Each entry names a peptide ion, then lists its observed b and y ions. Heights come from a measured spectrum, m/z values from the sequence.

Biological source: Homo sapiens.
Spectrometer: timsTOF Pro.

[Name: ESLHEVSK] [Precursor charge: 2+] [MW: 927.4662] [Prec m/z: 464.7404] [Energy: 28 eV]
mass/charge,RA,ion
462.256,25,y4
596.267,100,b5
599.315,69,y5
695.336,99,b6
712.399,84,y6
799.431,86,y7

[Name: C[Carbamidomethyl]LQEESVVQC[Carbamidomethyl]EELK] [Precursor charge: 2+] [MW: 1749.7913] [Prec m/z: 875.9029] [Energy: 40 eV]
mass/charge,RA,ion
402.181,85,b3
518.282,46,y4
660.266,100,b5
678.313,64,y5
747.298,27,b6
806.371,74,y6
905.440,81,y7
945.435,97,b8
1004.508,40,y8
1091.540,36,y9
1220.583,98,y10
1349.625,48,y11

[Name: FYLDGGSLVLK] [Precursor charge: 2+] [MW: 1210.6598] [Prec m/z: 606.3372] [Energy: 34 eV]
mass/charge,RA,ion
260.197,48,y2
311.139,95,b2
359.265,90,y3
424.223,62,b3
559.381,100,y5
616.403,83,y6
673.424,56,y7
788.451,99,y8
901.535,81,y9
1064.599,77,y10

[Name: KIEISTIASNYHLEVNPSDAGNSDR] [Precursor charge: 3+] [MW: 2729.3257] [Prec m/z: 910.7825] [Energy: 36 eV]
mass/charge,RA,ion
548.242,48,y5
619.279,100,y6
679.359,43,b12^2
687.318,29,y13^2
735.901,34,b13^2
785.477,17,b7
800.422,89,b14^2
849.957,16,b15^2
856.514,23,b8
894.401,3,y16^2
906.978,40,b16^2
918.391,47,y9
955.505,24,b17^2
973.435,23,y18^2
1029.977,39,y19^2
1032.434,27,y10
1080.501,22,y20^2
1092.053,23,b20^2
1124.017,37,y21^2
1131.503,24,y11
1180.559,39,y22^2
1245.081,66,y23^2
1260.545,23,y12
1357.711,20,b12

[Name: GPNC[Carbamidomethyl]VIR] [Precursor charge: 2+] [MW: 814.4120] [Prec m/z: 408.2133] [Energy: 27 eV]
mass/charge,RA,ion
288.203,48,y2
387.271,73,y3
429.155,100,b4
547.302,62,y4
661.345,86,y5

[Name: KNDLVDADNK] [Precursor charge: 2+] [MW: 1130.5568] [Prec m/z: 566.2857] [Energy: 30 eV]
mass/charge,RA,ion
261.156,56,y2
358.172,33,b3
447.220,41,y4
562.247,48,y5
570.325,49,b5
661.315,100,y6
685.352,31,b6
756.389,40,b7
871.416,56,b8
889.426,28,y8
985.458,25,b9
1003.469,49,y9

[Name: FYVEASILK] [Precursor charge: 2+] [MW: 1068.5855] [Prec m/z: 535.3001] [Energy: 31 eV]
mass/charge,RA,ion
260.197,15,y2
311.139,42,b2
373.281,36,y3
460.313,48,y4
531.350,21,y5
660.393,27,y6
759.461,100,y7
810.403,30,b7
922.524,29,y8

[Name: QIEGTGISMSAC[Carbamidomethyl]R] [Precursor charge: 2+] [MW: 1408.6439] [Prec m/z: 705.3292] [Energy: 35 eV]
mass/charge,RA,ion
335.150,92,y2
493.219,67,y4
586.283,35,b6
624.259,46,y5
711.291,100,y6
824.375,54,y7
917.440,54,b9
1039.466,60,y10
1168.509,44,y11

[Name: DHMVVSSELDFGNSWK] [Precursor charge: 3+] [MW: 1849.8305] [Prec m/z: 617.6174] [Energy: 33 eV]
mass/charge,RA,ion
253.093,31,b2
333.192,24,y2
384.134,68,b3
420.224,23,y3
483.202,68,b4
534.267,28,y4
582.270,81,b5
591.289,79,y5
669.302,28,b6
738.357,91,y6
756.334,25,b7
853.384,100,y7
868.409,30,y15^2
885.377,52,b8
966.468,51,y8
998.461,21,b9
1095.510,29,y9
1113.488,14,b10

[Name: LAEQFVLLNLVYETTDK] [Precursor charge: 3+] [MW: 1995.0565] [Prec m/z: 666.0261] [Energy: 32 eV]
mass/charge,RA,ion
314.171,37,b3
428.208,26,y7^2
442.230,39,b4
464.235,42,y4
589.298,33,b5
593.278,16,y5
688.366,36,b6
756.341,100,y6
801.451,29,b7
855.409,53,y7
914.535,18,b8
968.494,12,y8
1028.578,24,b9
1082.536,15,y9
1141.662,16,b10
1195.620,17,y10
1308.705,24,y11